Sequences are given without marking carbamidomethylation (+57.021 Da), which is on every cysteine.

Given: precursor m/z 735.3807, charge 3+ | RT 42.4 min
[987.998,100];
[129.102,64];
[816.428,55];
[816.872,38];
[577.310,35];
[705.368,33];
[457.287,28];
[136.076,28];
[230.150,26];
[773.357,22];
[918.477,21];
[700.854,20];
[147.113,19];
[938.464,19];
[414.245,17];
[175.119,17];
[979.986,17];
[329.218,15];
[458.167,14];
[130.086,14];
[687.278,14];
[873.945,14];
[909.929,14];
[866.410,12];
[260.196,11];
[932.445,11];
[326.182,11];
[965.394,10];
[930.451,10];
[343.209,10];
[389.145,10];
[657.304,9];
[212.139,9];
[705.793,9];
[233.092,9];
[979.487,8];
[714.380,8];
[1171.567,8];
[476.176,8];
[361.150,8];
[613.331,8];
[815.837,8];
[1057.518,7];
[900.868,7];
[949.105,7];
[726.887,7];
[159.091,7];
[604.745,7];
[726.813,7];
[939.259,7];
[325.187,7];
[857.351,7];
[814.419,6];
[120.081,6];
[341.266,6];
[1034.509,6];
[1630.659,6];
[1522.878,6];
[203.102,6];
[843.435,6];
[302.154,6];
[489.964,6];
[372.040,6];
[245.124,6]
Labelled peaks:
y17(2+) 987.998
y14(2+) 816.428
y5 577.310
y6 705.368
immonium Y 136.076
b2 230.150
y8 918.477
b12(2+) 700.854
y16(2+) 938.464
y4 414.245
y1 175.119
b17(2+) 979.986
b3 329.218
y15(2+) 873.945
y3-NH3 326.182
y3 343.209
b6-NH3 657.304
b2-H2O 212.139
y17-NH3(2+) 979.487
b14(2+) 814.419
Peptide call: TKVEDTRDLLDNVQYAPAR
Certainty: 99%
Close rivals: none found
PTMs: none
Organism: Escherichia coli
Neutral mass: 2203.120 Da
Stretches of unproven order: T1-K2, T6-D11

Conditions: Sample from Escherichia coli. Experimental condition: run type: fraction series; strain: K12; material: cells; treatment: photo-leucine labelling and in-cell UV crosslinking; dose: 0.75 mM photo-leucine; time: 22 h growth; medium: M9 minimal medium with 0.2% glucose; extract: membrane fraction, crosslinked peptides enriched by SCX and SEC; fraction: SCX20_SEC10. The proteins were cleaved with trypsin. Spectra from Orbitrap Fusion Lumos.